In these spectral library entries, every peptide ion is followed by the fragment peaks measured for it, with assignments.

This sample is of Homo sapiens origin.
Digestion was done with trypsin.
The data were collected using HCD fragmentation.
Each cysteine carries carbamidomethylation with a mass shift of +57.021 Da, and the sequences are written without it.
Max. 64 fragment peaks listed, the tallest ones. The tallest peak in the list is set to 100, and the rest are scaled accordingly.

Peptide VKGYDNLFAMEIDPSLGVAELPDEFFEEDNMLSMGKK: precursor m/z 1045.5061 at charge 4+
MZ 120.082, i 37, annotation imm F
MZ 129.103, i 37, annotation y1-H2O
MZ 157.098, i 10, annotation internal-GV
MZ 167.083, i 13, annotation internal-PS-H2O
MZ 185.094, i 21, annotation internal-PS
MZ 201.089, i 20, annotation internal-AE
MZ 203.086, i 11, annotation internal-AM
MZ 213.088, i 14, annotation internal-DP
MZ 228.136, i 11, annotation internal-NL
MZ 243.111, i 19
MZ 261.093, i 25, annotation internal-ME
MZ 280.168, i 17
MZ 282.111, i 22
MZ 332.130, i 14, annotation internal-AME
MZ 332.231, i 14, annotation y3
MZ 340.154, i 13
MZ 342.132, i 28, annotation internal-PDE
MZ 355.201, i 16, annotation internal-PSLG
MZ 356.198, i 13
MZ 357.178, i 20, annotation internal-GVAE
MZ 443.227, i 11
MZ 454.269, i 17, annotation internal-PSLGV
MZ 463.272, i 11, annotation y4
MZ 470.265, i 12
MZ 489.203, i 26, annotation internal-MEID
MZ 550.307, i 32, annotation y5
MZ 560.244, i 11
MZ 569.298, i 11
MZ 654.351, i 18
MZ 663.392, i 14, annotation y6
MZ 767.445, i 19
MZ 790.414, i 22, annotation b7
MZ 882.467, i 11
MZ 895.102, i 13, annotation y24+++
MZ 895.430, i 24, annotation y24+++ isotope
MZ 908.479, i 22, annotation y8
MZ 909.471, i 17
MZ 937.486, i 29, annotation b8
MZ 950.429, i 11, annotation y16-NH3++
MZ 958.932, i 100, annotation y16++
MZ 1008.523, i 41, annotation b9
MZ 1009.553, i 15
MZ 1015.476, i 43, annotation y17++
MZ 1016.456, i 18
MZ 1023.502, i 13, annotation y9
MZ 1079.992, i 25, annotation y18++
MZ 1115.511, i 48, annotation y19++
MZ 1139.563, i 28, annotation b10
MZ 1149.535, i 13
MZ 1152.553, i 16, annotation y10
MZ 1165.055, i 12, annotation y20++
MZ 1165.552, i 25, annotation y20++ isotope
MZ 1193.568, i 67, annotation y21++
MZ 1250.112, i 13, annotation y22++
MZ 1268.610, i 36, annotation b11
MZ 1281.600, i 20, annotation y11
MZ 1319.650, i 13
MZ 1342.156, i 32, annotation y24++
MZ 1381.691, i 19, annotation b12
MZ 1399.658, i 11, annotation y25++
MZ 1428.673, i 22, annotation y12
MZ 1496.723, i 46, annotation b13
MZ 1576.738, i 12, annotation b14-NH3
MZ 1916.859, i 42, annotation y16
P(correct): 0.99